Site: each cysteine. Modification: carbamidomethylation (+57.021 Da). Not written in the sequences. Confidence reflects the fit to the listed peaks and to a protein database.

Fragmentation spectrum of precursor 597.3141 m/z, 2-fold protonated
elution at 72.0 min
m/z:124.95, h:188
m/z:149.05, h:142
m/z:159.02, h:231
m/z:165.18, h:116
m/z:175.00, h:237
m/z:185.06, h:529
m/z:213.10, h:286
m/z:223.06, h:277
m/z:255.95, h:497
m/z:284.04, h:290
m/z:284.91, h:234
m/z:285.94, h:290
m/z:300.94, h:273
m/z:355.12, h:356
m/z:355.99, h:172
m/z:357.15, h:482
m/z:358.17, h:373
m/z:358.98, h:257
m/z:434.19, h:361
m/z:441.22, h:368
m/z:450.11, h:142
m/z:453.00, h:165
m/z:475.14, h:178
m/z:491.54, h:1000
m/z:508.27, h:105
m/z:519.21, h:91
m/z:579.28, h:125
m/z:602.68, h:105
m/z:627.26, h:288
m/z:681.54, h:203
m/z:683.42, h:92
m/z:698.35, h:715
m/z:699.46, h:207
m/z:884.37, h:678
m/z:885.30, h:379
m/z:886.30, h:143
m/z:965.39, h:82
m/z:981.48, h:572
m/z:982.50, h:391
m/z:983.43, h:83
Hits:
* VLPWAWHER	confident, 99%
Elemental formula: C58H80N16O12
Monoisotopic mass: 1192.6142 Da
Precursor error: -0.4 ppm
Matched intensity: 50%
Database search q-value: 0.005
Protein match: Milk fat globule EGF and factor V/VIII domain-containing b (mfge8b, A0A2R8QFX4)
Organism: Danio rerio
Precursor neutral mass: 1192.614 Da
Fragment assignments: 491.54: y7 2+; 698.35: y5; 884.37: y6; 981.48: y7; 185.06: a2; 982.50: y7 isotope; 885.30: y6 isotope; 441.22: y3; 627.26: y4; 213.10: b2; 175.00: y1; 159.02: Imm-W; 699.46: y5 isotope

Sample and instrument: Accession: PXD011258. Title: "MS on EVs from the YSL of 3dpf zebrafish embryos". Sample: Danio rerio. Digested with trypsin. MS/MS on LTQ Orbitrap, fragmentation by HCD. MS2 resolution: low (0.5 m/z tolerance).